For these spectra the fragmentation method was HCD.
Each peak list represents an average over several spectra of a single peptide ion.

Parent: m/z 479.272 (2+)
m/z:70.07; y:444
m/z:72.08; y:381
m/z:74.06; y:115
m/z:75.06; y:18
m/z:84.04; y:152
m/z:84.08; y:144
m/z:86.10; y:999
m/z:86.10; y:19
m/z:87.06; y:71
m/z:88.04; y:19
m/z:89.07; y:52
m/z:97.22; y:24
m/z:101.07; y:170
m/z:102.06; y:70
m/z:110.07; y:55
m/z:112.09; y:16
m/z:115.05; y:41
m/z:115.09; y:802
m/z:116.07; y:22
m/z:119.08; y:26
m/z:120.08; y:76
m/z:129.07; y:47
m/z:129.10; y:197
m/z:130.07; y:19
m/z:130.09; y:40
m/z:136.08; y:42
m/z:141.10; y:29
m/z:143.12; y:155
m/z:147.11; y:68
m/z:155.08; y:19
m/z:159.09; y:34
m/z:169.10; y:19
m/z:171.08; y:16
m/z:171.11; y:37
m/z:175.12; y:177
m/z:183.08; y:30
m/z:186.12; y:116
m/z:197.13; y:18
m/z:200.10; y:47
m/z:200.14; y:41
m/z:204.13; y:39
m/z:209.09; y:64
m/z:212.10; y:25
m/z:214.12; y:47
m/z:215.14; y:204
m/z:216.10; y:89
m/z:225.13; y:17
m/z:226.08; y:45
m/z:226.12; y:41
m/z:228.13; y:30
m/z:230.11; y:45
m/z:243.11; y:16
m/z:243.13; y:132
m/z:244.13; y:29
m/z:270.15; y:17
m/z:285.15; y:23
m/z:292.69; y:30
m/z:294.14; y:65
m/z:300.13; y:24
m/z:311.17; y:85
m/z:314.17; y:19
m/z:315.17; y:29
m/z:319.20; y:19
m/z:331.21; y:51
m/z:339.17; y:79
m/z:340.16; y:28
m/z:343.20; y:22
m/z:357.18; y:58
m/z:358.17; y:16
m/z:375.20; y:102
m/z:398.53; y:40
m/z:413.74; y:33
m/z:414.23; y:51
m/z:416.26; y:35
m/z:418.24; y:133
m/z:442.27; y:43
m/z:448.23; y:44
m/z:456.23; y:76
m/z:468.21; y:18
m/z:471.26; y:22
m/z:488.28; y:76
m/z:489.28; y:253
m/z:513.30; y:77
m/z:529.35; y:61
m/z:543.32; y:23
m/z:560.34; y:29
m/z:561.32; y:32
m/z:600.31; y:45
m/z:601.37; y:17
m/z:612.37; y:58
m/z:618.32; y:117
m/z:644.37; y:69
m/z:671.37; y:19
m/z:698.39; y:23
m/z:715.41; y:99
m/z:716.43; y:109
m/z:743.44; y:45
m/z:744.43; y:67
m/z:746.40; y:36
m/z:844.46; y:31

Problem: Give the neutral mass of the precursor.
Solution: From (m/z − 1.00728) × 2 we get 956.529 Da.

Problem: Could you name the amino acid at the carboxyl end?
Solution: It is lysine (K).

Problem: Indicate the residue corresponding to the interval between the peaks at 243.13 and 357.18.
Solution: Gap 114.05: asparagine (N), residue mass 114.04.

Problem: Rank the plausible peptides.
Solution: {"LENLLGNGK": "very high"}

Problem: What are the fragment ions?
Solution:
* 84.04 = imm(E-18)
* 84.08 = imm(K-17)
* 86.10 = imm(L/I)
* 87.06 = imm(N)
* 102.06 = imm(E)
* 129.10 = y(1)-18
* 130.09 = y(1)-17
* 147.11 = y(1)
* 186.12 = y(2)-18
* 204.13 = y(2)
* 215.14 = a(2)
* 243.13 = b(2)
* 244.13 = b(2) M+1
* 285.15 = int LGN
* 339.17 = b(3)-18
* 340.16 = b(3)-18 M+1
* 357.18 = b(3)
* 358.17 = y(4)-17
* 375.20 = y(4)
* 488.28 = y(5)
* 601.37 = y(6)
* 698.39 = y(7)-17
* 715.41 = y(7)
* 844.46 = y(8)

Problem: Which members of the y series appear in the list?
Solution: y1, y2, y4, y5, y6, y7 and y8.